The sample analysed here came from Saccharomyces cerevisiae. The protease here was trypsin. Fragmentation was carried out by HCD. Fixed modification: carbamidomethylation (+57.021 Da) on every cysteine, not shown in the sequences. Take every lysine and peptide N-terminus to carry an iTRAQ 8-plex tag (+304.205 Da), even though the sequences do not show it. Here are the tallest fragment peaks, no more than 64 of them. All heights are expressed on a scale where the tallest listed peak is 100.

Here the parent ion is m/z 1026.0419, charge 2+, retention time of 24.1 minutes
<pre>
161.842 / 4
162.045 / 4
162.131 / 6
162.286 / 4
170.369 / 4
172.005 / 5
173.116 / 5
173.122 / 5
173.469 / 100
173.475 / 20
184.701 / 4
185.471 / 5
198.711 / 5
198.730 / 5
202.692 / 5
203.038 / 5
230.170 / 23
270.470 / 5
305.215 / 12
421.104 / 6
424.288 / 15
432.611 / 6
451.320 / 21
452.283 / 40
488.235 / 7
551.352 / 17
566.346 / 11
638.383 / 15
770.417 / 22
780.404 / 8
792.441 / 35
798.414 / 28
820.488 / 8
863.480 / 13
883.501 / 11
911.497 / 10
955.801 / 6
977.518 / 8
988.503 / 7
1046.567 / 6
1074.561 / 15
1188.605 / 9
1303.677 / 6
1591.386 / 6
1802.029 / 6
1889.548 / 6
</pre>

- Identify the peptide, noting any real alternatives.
  FVSCIYNAPEDK (99%)

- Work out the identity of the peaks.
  {"y1": 451.320, "y2": 566.346, "y4": 792.441, "y5": 863.480, "y6": 977.518, "b1": 452.283, "b2": 551.352, "b3": 638.383, "b4": 798.414, "b5": 911.497, "b6": 1074.561, "b7": 1188.605, "b4-H2O": 780.404, "a1": 424.288, "a4": 770.417, "a5": 883.501, "a6": 1046.567, "cleaved tag": 305.215}